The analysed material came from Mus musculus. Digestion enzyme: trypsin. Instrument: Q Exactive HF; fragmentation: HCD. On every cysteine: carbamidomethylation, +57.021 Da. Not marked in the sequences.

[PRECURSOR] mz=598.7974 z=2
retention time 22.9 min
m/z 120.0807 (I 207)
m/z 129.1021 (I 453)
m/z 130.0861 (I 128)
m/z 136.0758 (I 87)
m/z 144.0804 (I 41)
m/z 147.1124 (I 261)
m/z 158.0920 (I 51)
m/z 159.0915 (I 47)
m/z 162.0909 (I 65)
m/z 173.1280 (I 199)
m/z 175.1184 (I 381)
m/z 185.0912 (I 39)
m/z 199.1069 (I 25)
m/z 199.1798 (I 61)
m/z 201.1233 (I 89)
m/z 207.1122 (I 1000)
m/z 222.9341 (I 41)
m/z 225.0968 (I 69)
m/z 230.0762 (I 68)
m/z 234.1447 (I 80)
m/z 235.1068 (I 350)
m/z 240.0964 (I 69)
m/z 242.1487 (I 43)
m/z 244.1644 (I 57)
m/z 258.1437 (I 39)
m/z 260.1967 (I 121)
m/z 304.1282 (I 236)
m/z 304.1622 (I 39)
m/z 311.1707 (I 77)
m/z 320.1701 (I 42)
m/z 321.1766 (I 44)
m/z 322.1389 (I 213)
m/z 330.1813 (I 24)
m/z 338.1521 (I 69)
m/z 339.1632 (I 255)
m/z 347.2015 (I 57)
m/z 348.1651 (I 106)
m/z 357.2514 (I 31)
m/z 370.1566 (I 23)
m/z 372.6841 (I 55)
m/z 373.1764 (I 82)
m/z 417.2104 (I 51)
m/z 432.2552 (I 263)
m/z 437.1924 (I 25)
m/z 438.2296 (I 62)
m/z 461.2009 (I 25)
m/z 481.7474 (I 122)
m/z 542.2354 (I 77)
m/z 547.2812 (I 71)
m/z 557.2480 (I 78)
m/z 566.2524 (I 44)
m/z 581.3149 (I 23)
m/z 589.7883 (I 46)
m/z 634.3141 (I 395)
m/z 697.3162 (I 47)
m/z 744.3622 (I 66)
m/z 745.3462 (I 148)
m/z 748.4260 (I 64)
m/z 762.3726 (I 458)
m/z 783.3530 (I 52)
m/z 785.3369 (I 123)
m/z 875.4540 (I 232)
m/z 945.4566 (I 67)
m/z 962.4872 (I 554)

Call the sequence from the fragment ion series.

Given a precursor m/z of 598.7974 and a charge of 2+, the neutral mass equals 1195.580 Da.

From the C-terminus, the y series, with water plus one proton (19.018) as its origin:
y1 175.1184: +156.1006 = R
y2 304.1622: +129.0438 = E
y3 432.2552: +128.0930 = K
y4 547.2812: +115.0260 = D
y5 634.3141: +87.0329 = S
y6 762.3726: +128.0585 = Q
y7 875.4540: +113.0814 = L/I
y8 962.4872: +87.0332 = S
Remaining mass between the last y ion and MH+: 234.10 = a mass that would fit A + Y, or F + S, or H + P

b ladder, starting at 1.007 for a proton, read from the N-terminus:
b2 235.1068: +234.0995 = a mass that would fit A + Y, or F + S, or H + P
b3 322.1389: +87.0321 = S

These singly charged ions give only part of the sequence: [234.0995]SLQSDKER. L = Leu or Ile.

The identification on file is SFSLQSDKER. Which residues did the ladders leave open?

234.0995 = SF (calculated 234.100)
Peptide mass: 1195.583 Da (calculated).

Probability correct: 99%
Assignments:
m/z 175.1184: y1 +R
m/z 304.1622: y2 +E
m/z 432.2552: y3 +K
m/z 547.2812: y4 +D
m/z 634.3141: y5 +S
m/z 762.3726: y6 +Q
m/z 875.4540: y7 +L
m/z 438.2296: y7^2
m/z 962.4872: y8 +S
m/z 481.7474: y8^2
m/z 235.1068: b2 +SF
m/z 322.1389: b3 +S
m/z 158.0920: y1-NH3
m/z 744.3622: y6-H2O
m/z 745.3462: y6-NH3
m/z 372.6841: y6-H2O^2
m/z 373.1764: y6-NH3^2
m/z 945.4566: y8-NH3
m/z 304.1282: b3-H2O
m/z 417.2104: b4-H2O
m/z 207.1122: a2
m/z 589.7883: prec-H2O^2
m/z 173.1280: internal SL-CO
m/z 201.1233: internal SL
m/z 242.1487: internal LQ
m/z 258.1437: internal KE
m/z 120.0807: immonium F